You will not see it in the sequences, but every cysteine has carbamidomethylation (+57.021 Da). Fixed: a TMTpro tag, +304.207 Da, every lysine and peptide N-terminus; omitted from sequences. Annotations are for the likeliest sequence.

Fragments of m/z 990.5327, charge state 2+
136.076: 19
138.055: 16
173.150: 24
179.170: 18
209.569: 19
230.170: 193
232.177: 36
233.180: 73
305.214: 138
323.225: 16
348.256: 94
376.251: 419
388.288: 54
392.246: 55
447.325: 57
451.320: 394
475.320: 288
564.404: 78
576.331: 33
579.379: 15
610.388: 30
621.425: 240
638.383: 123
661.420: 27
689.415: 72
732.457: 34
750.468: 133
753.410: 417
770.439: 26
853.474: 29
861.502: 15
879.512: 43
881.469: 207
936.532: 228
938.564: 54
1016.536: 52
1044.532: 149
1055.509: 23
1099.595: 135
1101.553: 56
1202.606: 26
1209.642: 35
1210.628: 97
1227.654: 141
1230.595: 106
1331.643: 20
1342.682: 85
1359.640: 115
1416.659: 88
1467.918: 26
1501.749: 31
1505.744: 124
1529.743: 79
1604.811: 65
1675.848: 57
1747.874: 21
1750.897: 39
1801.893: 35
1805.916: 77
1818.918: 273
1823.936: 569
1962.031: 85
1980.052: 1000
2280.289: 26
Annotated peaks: 451.32 = y_1 +K, 564.40 = y_2 +L, 621.43 = y_3 +G, 750.47 = y_4 +E, 879.51 = y_5 +E, 936.53 = y_6 +G, 1099.60 = y_7 +Y, 1227.65 = y_8 +Q, 1342.68 = y_9 +D, 1505.74 = y_10 +Y, 1604.81 = y_11 +V, 376.25 = b_1 +A, 475.32 = b_2 +V, 638.38 = b_3 +Y, 753.41 = b_4 +D, 881.47 = b_5 +Q, 1044.53 = b_6 +Y, 1101.55 = b_7 +G, 1230.60 = b_8 +E, 1359.64 = b_9 +E, 1416.66 = b_10 +G, 1529.74 = b_11 +L, 732.46 = y_4-H2O, 861.50 = y_5-H2O, 1209.64 = y_8-H2O, 1210.63 = y_8-NH3, 348.26 = a_1, 447.33 = a_2, 610.39 = a_3, 853.47 = a_5, 1016.54 = a_6, 1202.61 = a_8, 1331.64 = a_9, 1501.75 = a_11, 1980.05 = parent, 136.08 = immonium Y, 305.21 = whole tag
Peptide matches:
1. AVYDQYGEEGLK	almost certain, 99%
Molecular formula: C77[13C]14H140N16[15N]4O28
Mass error: +0.6 ppm
Share of listed intensity explained: 73%
Bond coverage: 11 of 11
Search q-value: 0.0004
Protein: DnaJ homolog subfamily B member 5 (DNAJB5, A0A9F2RCU7)
Species: Python bivittatus
Precursor neutral mass: 1979.051 Da
Order taken from the database: none

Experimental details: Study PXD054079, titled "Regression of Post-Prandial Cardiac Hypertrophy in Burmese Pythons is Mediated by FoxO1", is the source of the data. Organism(s): Python bivittatus. The digesting enzyme was trypsin. Spectra from Q Exactive HF-X. Fragments with a clear isotope pattern were recalculated as singly charged ions.